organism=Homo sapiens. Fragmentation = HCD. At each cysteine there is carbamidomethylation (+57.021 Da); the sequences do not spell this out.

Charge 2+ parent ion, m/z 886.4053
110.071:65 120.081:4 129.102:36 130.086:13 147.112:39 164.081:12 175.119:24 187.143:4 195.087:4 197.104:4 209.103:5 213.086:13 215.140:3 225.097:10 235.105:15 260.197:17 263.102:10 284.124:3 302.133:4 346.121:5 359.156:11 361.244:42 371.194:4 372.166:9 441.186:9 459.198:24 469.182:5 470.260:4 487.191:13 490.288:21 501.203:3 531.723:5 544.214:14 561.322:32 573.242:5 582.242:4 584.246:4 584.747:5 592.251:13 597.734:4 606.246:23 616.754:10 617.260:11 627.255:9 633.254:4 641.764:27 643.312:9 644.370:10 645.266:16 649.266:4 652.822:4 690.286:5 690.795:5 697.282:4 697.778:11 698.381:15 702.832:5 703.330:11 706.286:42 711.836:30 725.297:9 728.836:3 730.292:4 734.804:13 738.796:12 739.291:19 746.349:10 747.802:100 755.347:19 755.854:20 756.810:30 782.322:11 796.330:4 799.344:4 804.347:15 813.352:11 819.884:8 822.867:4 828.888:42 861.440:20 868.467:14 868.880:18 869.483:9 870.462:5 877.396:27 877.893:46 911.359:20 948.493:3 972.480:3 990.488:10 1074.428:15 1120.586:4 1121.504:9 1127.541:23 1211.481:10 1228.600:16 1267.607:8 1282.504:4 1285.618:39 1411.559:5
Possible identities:
1) N(+0.98)FSHGTHEYHAETIK (99%)
Mods: deamidation on N1
Elemental formula: C78H110N22O26
Bonds covered: 14 of 14
Source protein: Pyruvate kinase PKM (PKM, P14618)
Location: 75-89
Peak annotations: immonium H at 110.071, immonium F at 120.081, y1-H2O at 129.102, y1-NH3 at 130.086, y1 at 147.112, TI-CO internal at 187.143, HG internal at 195.087, SH-CO internal at 197.104, HA internal at 209.103, TI internal at 215.140, SH internal at 225.097, a2 at 235.105, y2 at 260.197, b2 at 263.102, AET-H2O internal at 284.124, AET internal at 302.133, y3 at 361.244, FSH internal at 372.166, a4 at 459.198, b4-H2O at 469.182, b4 at 487.191, y4 at 490.288, b5 at 544.214, y5 at 561.322, b10-NH3++ at 597.734, b10++ at 606.246, b6-H2O at 627.255, b11-NH3++ at 633.254, b11++ at 641.764, y11++ at 643.312, b6 at 645.266, b12-H2O++ at 697.282, b12-NH3++ at 697.778, y6 at 698.381, y12-H2O++ at 702.832, y12-NH3++ at 703.330, b12++ at 706.286, y12++ at 711.836, y13-H2O++ at 746.349, b13-H2O++ at 747.802, y13++ at 755.347, y13++ 13C at 755.854, b13++ at 756.810, b7 at 782.322, b14-H2O++ at 804.347, b14++ at 813.352, y14-H2O++ at 819.884, y14++ at 828.888, y7 at 861.440, precursor-H2O++ at 877.396, precursor-NH3++ at 877.893, b8 at 911.359, y8-H2O at 972.480, y8 at 990.488, b9 at 1074.428, y9 at 1127.541, b10 at 1211.481, y10 at 1228.600, y11-H2O at 1267.607, b11 at 1282.504, y11 at 1285.618, b12 at 1411.559